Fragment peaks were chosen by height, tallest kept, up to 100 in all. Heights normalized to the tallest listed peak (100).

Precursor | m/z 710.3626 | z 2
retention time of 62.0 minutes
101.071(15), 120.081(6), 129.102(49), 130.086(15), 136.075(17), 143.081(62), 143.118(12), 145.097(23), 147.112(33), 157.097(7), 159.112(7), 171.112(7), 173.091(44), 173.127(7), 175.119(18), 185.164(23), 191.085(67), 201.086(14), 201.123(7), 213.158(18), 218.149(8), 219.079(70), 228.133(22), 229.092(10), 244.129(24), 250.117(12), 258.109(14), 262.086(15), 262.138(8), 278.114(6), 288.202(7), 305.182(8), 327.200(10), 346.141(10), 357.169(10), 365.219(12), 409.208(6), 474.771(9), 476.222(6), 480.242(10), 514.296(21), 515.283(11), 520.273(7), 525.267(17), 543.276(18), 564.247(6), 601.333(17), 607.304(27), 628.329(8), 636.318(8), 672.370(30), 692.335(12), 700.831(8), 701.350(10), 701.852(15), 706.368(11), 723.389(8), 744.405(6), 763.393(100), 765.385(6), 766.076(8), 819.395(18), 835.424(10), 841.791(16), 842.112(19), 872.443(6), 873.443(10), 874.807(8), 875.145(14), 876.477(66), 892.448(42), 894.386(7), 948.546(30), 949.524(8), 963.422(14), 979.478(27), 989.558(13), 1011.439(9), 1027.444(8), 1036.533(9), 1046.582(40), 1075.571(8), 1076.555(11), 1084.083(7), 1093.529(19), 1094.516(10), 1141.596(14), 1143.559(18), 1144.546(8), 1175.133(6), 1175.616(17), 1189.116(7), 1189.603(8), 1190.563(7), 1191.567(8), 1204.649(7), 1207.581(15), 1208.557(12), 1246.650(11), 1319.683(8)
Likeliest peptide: VLNNSGYASPELR
Confidence: confident
Alternative assignments: none in contention
Elemental formula: C61H98N18O21 | Share of listed intensity explained: 19% | Cleavages seen: 10 of 12
Labelled peaks: 175.119 y_1, 288.202 y_2, 514.296 y_4, 601.333 y_5, 672.370 y_6, 835.424 y_7, 892.448 y_8, 979.478 y_9, 1093.529 y_10, 1207.581 y_11, 213.158 b_2, 327.200 b_3, 819.395 b_8, 409.208 y_7-H2O^2, 185.164 a_2, 701.350 precursor-H2O^2, 701.852 precursor-NH3^2, 136.075 imm(Y)

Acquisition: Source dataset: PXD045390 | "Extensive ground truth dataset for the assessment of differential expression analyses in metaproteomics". The digesting enzyme was trypsin. Instrument and fragmentation method: Orbitrap Exploris 480, HCD.